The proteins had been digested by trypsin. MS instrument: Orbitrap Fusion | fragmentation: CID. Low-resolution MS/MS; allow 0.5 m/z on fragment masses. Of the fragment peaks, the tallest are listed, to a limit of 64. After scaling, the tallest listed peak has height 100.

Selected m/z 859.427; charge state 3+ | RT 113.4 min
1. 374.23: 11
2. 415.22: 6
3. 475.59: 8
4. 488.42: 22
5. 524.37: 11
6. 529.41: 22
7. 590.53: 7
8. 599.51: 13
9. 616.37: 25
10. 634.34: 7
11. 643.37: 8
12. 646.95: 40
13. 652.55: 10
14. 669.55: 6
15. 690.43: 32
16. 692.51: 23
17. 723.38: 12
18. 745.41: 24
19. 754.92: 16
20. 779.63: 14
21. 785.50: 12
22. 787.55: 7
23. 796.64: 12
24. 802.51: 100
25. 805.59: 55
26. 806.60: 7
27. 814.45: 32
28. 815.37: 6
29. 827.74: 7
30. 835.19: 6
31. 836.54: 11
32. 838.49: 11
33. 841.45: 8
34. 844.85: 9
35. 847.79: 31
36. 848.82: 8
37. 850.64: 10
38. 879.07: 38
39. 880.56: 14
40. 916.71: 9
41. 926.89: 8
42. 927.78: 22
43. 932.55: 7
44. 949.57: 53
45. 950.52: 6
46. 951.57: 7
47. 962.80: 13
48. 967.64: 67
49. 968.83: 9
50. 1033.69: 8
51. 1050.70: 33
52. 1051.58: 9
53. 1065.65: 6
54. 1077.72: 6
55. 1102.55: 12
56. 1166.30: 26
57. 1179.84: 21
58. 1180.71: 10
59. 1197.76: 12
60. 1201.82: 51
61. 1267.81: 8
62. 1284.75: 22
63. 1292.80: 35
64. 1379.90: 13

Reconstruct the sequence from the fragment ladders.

Neutral precursor mass: 2575.259 Da, from m/z 859.427 at charge 3+.

y fragments, read from the C-terminus, starting with one water and one proton (19.018):
y 374.23: +355.21 = residues not identified by this step
y 488.42: +114.19 = N
y 616.37: +127.95 = Q
y 745.41: +129.04 = E
y 802.51: +57.10 = G
y 949.57: +147.06 = F
y 1050.70: +101.13 = T
y 1197.76: +147.06 = F
y 1284.75: +86.99 = S
How far from the last y ion to MH+? 1291.52 = residues not identified by this step

Here is the b series, read from the N-terminus and starting from a proton (1.007):
b 529.41: +528.40 = a gap, perhaps L/I + W, after taking off the terminal +229.16
b 692.51: +163.10 = Y
b 779.63: +87.12 = S
b 880.56: +100.93 = T
b 967.64: +87.08 = S
b 1179.84: +212.20 = a gap, perhaps D + P, or L/I + V
b 1292.80: +112.96 = L/I
b 1379.90: +87.10 = S

These steps get as far as [528.40 Da]YSTS[212.20 Da]LSFTFGEQN[355.21 Da], leaving the gaps open. Leu and Ile weigh the same, so both are written L.

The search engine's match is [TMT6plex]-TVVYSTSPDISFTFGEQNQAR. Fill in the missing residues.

528.40 Da is [TMT6plex]-TVV, whose residues add up to 528.347.
212.20 Da is PD, whose residues add up to 212.080.
355.21 Da is QAR, whose residues add up to 355.197.
The whole peptide comes to 2575.276 Da, against 2575.259 measured.

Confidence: 99%
Peak assignments: y3 374.23; y8²⁺ 475.59; y4 488.42; b3 529.41; y10²⁺ 599.51; y5 616.37; b10²⁺ 646.95; b11²⁺ 690.43; b4 692.51; y6 745.41; b5 779.63; y7-NH3 785.50; y14-H2O²⁺ 796.64; y7 802.51; y14²⁺ 805.59; b13²⁺ 814.45; b14-H2O²⁺ 879.07; b6 880.56; b15²⁺ 916.71; y8-NH3 932.55; y8 949.57; y8 isotope 950.52; b7 967.64; b7 isotope 968.83; y9 1050.70; y9 isotope 1051.58; b19²⁺ 1166.30; b9 1179.84; b9 isotope 1180.71; y10 1197.76; b20²⁺ 1201.82; y11-NH3 1267.81; y11 1284.75; b10 1292.80; b11 1379.90